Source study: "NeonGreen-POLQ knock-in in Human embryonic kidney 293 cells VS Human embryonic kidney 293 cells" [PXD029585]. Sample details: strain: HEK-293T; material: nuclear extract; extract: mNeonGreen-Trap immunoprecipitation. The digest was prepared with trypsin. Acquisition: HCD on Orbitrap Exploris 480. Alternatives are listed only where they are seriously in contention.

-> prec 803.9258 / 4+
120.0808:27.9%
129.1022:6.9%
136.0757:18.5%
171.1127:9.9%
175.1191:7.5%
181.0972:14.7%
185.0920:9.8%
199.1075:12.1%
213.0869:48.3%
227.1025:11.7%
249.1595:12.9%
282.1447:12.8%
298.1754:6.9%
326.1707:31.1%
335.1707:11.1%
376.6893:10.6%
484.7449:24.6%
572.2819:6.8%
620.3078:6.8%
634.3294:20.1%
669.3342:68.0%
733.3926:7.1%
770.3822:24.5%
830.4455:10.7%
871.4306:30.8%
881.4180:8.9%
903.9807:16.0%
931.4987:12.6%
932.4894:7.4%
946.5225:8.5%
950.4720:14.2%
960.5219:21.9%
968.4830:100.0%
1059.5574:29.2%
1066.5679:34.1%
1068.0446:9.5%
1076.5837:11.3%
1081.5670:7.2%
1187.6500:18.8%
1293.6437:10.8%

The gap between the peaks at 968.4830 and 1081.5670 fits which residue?
The peaks are 113.0840 apart, matching leucine or isoleucine (L/I) with residue mass 113.0841.

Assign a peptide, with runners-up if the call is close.
YLNSRPSIQKPEVFFLPDLPTTPYFSR
Reliability: 99%
Other candidates: none

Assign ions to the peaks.
120.0808	F immonium
136.0757	Y immonium
171.1127	int PT-CO
175.1191	y1
181.0972	int PT-H2O
185.0920	int PS
199.1075	int PT
213.0869	int PD
227.1025	int PE
249.1595	a2
298.1754	int PSI
326.1707	int PEV
335.1707	y5 2+
376.6893	y6-H2O 2+
484.7449	y8 2+
572.2819	y4
620.3078	int PEVFF
634.3294	b5
669.3342	y5
733.3926	int PEVFFL
770.3822	y6
830.4455	b14 2+
871.4306	y7
903.9807	b15 2+
931.4987	b8
950.4720	y8-H2O
960.5219	b16 2+
968.4830	y8
1059.5574	b9
1066.5679	b18 2+
1081.5670	y9
1187.6500	b10
1293.6437	y11

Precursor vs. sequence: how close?
With a calculated m/z of 803.9249, the error comes to +1.1 ppm.

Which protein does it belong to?
Aspartate beta-hydroxylase domain-containing protein 2 (ASPHD2, Q6ICH7), residues 155 to 181.

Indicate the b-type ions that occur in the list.
b5, b8, b9, b10, b14, b15, b16 and b18.

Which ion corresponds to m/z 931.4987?
That peak, m/z 931.4987, is b8: the first 8 residues (YLNSRPSI), charge 1+.